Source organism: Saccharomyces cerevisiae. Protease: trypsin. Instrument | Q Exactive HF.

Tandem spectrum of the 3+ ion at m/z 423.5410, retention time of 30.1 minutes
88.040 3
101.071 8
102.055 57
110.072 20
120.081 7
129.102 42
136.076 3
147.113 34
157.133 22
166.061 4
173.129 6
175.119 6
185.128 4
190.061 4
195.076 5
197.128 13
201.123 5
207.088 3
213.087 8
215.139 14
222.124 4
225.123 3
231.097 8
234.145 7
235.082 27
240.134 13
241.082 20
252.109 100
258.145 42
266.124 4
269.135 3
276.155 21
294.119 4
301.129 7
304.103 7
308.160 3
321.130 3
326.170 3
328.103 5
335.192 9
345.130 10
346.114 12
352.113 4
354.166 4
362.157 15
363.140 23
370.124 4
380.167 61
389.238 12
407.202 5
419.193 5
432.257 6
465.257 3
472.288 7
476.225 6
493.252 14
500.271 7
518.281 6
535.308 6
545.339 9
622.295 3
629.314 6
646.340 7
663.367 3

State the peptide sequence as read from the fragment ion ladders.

The precursor m/z of 423.5410 at charge 3+ translates to a neutral mass of 1267.601 Da.

Stepping through the y ions from the C-terminus, beginning from water plus a proton (19.018):
y1 147.113: +128.095 = K
y2 276.155: +129.042 = E
y3 389.238: +113.083 = L/I
y4 518.281: +129.043 = E
Remaining mass between the last y ion and MH+: 750.33 = residues left unassigned

Beginning at a proton (1.007), read the b ions from the N-terminus:
b2 252.109: +251.102 = a gap that fits H + N (order open)
b3 380.167: +128.058 = Q
b4 493.252: +113.085 = L/I
b5 622.295: +129.043 = E

From b 622.295, y 518.281 and the neutral mass: 129.04 = E

Partial sequence: [251.102]QLEEELEK. L is written for L/I.

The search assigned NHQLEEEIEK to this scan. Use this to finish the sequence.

Gap 251.102 -> NH (251.102)
Whole peptide: calculated 1267.604 Da, measured 1267.601.

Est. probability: 99%
Marked peaks: 147.11: y1 | 276.16: y2 | 389.24: y3 | 518.28: y4 | 252.11: b2 | 380.17: b3 | 493.25: b4 | 622.30: b5 | 129.10: y1-H2O | 258.15: y2-H2O | 500.27: y4-H2O | 629.31: y5-H2O | 235.08: b2-NH3 | 362.16: b3-H2O | 363.14: b3-NH3 | 476.23: b4-NH3 | 465.26: a4 | 266.12: internal HQ | 101.07: imm Q | 102.06: imm E | 110.07: imm H